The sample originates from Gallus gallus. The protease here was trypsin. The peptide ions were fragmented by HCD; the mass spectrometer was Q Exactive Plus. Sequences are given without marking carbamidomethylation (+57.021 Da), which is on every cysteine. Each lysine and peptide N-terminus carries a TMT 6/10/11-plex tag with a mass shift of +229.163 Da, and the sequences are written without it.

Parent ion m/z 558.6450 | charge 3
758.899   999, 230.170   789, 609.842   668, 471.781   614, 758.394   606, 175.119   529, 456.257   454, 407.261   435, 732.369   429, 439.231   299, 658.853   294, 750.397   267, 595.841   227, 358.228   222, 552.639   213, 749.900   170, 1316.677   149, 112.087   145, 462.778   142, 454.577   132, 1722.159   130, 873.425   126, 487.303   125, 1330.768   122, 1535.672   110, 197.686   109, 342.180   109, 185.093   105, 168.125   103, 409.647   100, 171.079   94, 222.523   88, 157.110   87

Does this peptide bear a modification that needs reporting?
No modification to report.

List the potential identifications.
QTASDEKPPSR (0.99)

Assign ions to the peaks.
m/z 175.12: y1
m/z 456.26: y4
m/z 407.26: y5++
m/z 471.78: y6++
m/z 1316.68: y10
m/z 658.85: y10++
m/z 358.23: b1
m/z 732.37: b5
m/z 609.84: b7++
m/z 750.40: b10++
m/z 157.11: y1-H2O
m/z 342.18: y3-NH3
m/z 439.23: y4-NH3
m/z 462.78: y6-H2O++
m/z 552.64: precursor-H2O+++
m/z 185.09: internal PS
m/z 112.09: immonium R-NH3
m/z 230.17: whole tag

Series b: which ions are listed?
b1, b5, b7 and b10.

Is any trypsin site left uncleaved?
There are none.

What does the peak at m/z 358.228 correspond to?
The ion b1 accounts for m/z 358.228: the first residue (Q), charge 1+.

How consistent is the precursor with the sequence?
Theoretical m/z = 558.6456, thus error = -1.1 ppm.